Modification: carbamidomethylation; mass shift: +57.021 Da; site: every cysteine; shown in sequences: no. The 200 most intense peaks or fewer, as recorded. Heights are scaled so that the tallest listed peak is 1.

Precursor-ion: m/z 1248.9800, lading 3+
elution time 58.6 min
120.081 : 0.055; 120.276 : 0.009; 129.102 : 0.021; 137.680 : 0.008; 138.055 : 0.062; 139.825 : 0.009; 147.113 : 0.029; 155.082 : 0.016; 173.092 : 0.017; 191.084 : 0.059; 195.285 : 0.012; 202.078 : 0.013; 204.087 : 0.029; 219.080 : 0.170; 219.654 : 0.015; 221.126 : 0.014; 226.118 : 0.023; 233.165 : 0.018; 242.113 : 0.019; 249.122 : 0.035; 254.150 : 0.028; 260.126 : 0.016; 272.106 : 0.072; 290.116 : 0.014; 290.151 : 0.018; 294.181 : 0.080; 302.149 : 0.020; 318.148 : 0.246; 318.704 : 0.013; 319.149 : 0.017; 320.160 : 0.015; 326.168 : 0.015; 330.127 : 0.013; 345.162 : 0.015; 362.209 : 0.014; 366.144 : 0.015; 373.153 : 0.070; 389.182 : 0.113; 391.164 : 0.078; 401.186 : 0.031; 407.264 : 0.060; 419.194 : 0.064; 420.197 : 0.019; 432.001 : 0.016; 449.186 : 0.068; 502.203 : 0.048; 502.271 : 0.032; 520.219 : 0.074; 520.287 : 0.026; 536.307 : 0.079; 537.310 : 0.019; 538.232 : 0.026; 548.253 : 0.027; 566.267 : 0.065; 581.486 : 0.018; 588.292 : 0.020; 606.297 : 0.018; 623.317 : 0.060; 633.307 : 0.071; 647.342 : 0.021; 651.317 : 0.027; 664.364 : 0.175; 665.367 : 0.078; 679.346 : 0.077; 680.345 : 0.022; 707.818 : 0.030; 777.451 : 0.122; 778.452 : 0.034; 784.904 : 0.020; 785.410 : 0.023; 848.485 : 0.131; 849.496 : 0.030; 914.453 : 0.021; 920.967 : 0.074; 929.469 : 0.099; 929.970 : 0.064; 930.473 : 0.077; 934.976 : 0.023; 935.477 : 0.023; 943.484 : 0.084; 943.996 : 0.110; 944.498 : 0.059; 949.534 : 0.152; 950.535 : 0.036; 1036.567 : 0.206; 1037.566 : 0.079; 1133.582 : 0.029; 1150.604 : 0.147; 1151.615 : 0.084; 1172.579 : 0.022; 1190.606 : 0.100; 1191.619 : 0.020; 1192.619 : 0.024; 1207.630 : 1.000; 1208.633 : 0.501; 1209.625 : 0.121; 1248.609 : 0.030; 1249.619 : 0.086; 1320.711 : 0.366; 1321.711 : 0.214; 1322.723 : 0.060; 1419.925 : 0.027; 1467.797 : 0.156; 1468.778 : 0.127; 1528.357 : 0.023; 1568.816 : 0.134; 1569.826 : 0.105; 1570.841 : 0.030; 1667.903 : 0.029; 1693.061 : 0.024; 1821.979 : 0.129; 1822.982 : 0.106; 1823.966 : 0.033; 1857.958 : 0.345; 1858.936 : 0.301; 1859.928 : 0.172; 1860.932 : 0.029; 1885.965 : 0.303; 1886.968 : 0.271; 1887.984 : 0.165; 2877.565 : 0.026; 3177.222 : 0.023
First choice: (carb)-PNNVKTAVCDIPPRGLKMAATFIGNSTAIQELFK (confidence 90%)
Chemical formula: C165H270N46O49S2; Calculated monoisotopic mass: 3743.9491 Da; Precursor error: -8.3 ppm; Intensity explained: 50%; Taxon: Homo sapiens; Precursor neutral mass: 3743.918 Da; Stretches of unproven order: P1-A20
Fragment annotation: 120.081 immonium F, 129.102 y1-H2O, 147.113 y1, 155.082 internal-TA-H2O, 173.092 internal-TA, 221.126 internal-TF-CO, 242.113 internal-STA-H2O, 249.122 internal-TF, 260.126 internal-STA, 290.151 b5-NH3 2+, 294.181 y2, 302.149 internal-ATF-H2O, 320.160 internal-ATF, 326.168 internal-DIP, 362.209 internal-TFI, 407.264 y3, 536.307 y4, 537.310 y4 isotope, 647.342 y5-NH3, 664.364 y5, 665.367 y5 isotope, 679.346 b6-H2O, 680.345 b6-H2O isotope, 777.451 y6, 778.452 y6 isotope, 848.485 y7, 943.996 b17-NH3 2+, 944.498 b17-NH3 2+ isotope, 949.534 y8, 950.535 y8 isotope, 1036.567 y9, 1037.566 y9 isotope, 1133.582 y10-NH3, 1150.604 y10, 1151.615 y10 isotope, 1190.606 y11-NH3, 1191.619 y11-NH3 isotope, 1192.619 y11-NH3 2nd isotope, 1207.630 y11, 1208.633 y11 isotope, 1320.711 y12, 1321.711 y12 isotope, 1322.723 y12 2nd isotope, 1467.797 y13, 1568.816 y14, 1569.826 y14 isotope, 1570.841 y14 2nd isotope

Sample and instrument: The material is from Homo sapiens. MS/MS fragmentation: HCD.